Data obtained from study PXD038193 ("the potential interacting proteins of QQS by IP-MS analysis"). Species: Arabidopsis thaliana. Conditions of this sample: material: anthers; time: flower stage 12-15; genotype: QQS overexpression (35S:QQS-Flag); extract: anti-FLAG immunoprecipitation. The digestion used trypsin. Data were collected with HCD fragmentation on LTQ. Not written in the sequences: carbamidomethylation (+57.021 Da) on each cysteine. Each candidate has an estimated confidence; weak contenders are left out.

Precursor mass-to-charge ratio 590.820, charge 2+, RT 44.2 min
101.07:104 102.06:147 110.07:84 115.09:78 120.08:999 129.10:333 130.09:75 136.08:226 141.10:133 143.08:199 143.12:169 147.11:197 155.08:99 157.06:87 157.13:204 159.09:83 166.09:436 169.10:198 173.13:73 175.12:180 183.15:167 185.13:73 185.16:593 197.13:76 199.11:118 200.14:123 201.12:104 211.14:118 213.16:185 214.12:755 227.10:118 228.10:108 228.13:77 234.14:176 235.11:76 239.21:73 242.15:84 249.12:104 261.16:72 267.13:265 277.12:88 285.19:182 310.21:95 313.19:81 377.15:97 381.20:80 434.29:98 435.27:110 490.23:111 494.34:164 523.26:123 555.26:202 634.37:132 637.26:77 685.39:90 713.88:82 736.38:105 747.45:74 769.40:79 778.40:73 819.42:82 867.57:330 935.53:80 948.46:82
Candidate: SSASTLAQFLR (confidence 0.99)
Modified residues: none
Formula: C51H85N15O17
Share of listed intensity explained: 18%
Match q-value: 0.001
Order taken from the database: S1-A3, S4-T5, A7-Q8, F9-L10
Fragment assignments: 120.08 [Imm-F] | 175.12 [y1] | 634.37 [y5] | 435.27 [y3] | 228.10 [b3-H2O] | 101.07 [Imm-Q] | 157.06 [b2-H2O] | 935.53 [y8] | 747.45 [y6]